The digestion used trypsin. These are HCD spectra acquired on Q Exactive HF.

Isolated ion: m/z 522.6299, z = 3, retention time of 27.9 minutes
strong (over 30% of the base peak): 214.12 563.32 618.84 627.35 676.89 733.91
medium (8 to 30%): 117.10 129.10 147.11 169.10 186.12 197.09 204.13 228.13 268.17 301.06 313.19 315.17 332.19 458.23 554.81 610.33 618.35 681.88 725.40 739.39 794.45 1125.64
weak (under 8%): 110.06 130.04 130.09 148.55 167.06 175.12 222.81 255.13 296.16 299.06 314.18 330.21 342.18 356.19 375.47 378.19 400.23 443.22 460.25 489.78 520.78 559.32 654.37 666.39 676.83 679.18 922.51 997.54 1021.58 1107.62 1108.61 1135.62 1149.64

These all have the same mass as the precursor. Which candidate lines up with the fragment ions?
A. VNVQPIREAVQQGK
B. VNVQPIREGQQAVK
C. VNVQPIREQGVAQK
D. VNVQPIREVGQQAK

Option A. The b and y ion matches total 13 for A, 8 for B, 8 for C and 8 for D.

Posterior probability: 0.99
Fragment annotation:
- y1 +K, 147.11
- y2 +G, 204.13
- y3 +Q, 332.19
- y4 +Q, 460.25
- y5 +V, 559.32
- y10, 1125.64
- y10 2+, 563.32
- y11 2+ +Q, 627.35
- y12 2+ +V, 676.89
- y13 2+ +N, 733.91
- b2 +VN, 214.12
- b3 +V, 313.19
- b12 2+, 681.88
- y1-H2O, 129.10
- y1-NH3, 130.09
- y3-H2O, 314.18
- y3-NH3, 315.17
- y4-NH3, 443.22
- y10-H2O, 1107.62
- y10-NH3, 1108.61
- y10-NH3 2+, 554.81
- y11-H2O 2+, 618.35
- y11-NH3 2+, 618.84
- y13-NH3 2+, 725.40
- b2-NH3, 197.09
- b3-NH3, 296.16
- a2, 186.12
- int. VQ, 228.13
- int. NVQ, 342.18
- int. VQQ, 356.19
- int. PIREAV, 666.39